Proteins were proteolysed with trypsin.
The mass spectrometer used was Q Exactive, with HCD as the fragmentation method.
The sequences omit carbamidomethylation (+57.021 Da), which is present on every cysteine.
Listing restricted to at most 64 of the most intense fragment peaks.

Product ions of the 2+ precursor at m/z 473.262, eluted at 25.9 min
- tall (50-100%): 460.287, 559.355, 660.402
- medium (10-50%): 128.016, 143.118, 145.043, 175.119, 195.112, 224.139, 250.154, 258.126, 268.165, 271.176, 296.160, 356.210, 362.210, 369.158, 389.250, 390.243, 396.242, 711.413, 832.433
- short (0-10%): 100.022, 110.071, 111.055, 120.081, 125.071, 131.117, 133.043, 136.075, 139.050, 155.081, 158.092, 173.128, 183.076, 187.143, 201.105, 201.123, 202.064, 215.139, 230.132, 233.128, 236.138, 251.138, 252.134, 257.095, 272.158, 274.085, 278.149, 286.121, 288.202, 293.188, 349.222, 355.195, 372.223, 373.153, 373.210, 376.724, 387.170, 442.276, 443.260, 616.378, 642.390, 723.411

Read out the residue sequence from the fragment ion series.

Precursor neutral mass is 944.509 Da (m/z 473.262, charge state 2+).

y-ion ladder, read starting at the C-terminus, from H2O plus a proton (19.018):
y1 175.119: +156.101 = R
y2 288.202: +113.083 = L/I
y3 389.250: +101.048 = T
y4 460.287: +71.037 = A
y5 559.355: +99.068 = V
y6 660.402: +101.047 = T
What is left from the last y ion to MH+: 285.11 = a stretch that the mass alone does not identify

b ions in order from the N-terminus, measured from a proton (1.007):
b 286.121: +285.114 = a stretch that the mass alone does not identify
b 387.170: +101.049 = T

From these steps alone: {285.114}TVATLR. I and L are not distinguished.

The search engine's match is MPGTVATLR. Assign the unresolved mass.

285.114 = MPG (calculated 285.115)
Peptide mass: 944.511 Da (calculated).

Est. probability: 0.99
Peak assignments: 155.081 is internal-PG, 158.092 is y1-NH3, 173.128 is internal-TV-CO, 175.119 is y1, 187.143 is internal-TL-CO, 201.105 is a2, 201.123 is internal-TV, 215.139 is internal-TL, 258.126 is a3, 271.176 is y2-NH3, 272.158 is internal-TVA, 286.121 is b3, 288.202 is y2, 355.195 is internal-PGTV, 369.158 is b4-H2O, 372.223 is y3-NH3, 373.210 is internal-TVAT, 387.170 is b4, 389.250 is y3, 442.276 is y4-H2O, 443.260 is y4-NH3, 460.287 is y4, 559.355 is y5, 642.390 is y6-H2O, 660.402 is y6